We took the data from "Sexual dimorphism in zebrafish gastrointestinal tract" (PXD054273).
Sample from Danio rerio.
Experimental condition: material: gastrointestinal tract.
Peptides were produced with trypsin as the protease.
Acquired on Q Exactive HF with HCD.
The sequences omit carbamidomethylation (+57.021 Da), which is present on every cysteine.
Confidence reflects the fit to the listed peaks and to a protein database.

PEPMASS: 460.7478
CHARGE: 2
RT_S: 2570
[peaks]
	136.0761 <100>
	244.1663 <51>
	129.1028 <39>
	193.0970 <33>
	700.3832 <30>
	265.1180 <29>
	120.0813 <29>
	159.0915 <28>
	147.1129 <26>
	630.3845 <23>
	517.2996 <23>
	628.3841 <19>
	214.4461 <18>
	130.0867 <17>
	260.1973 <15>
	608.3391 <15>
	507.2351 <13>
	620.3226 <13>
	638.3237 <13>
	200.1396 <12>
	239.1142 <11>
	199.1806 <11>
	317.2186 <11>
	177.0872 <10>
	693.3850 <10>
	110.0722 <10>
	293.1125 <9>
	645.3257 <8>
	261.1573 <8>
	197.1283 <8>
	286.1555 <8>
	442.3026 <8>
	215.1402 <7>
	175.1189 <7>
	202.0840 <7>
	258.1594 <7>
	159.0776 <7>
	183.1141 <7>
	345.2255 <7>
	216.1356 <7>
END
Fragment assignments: 129.1028 y1-H2O; 130.0867 y1-NH3; 136.0761 imm(Y); 147.1129 y1; 159.0915 imm(W); 197.1283 internal VP; 244.1663 y2; 258.1594 internal WV-CO; 265.1180 a2; 286.1555 internal WV; 293.1125 b2; 442.3026 y4; 628.3841 y5
ID: YEWVVPK
Probability: 95%
Molecular formula: C46H65N9O11
Monoisotopic mass: 919.4804 Da
Share of listed intensity explained: 49%
Bonds covered: 4 of 6
Protein match: ferroxidase (cp, Q7ZU12)
Protein's organism: Danio rerio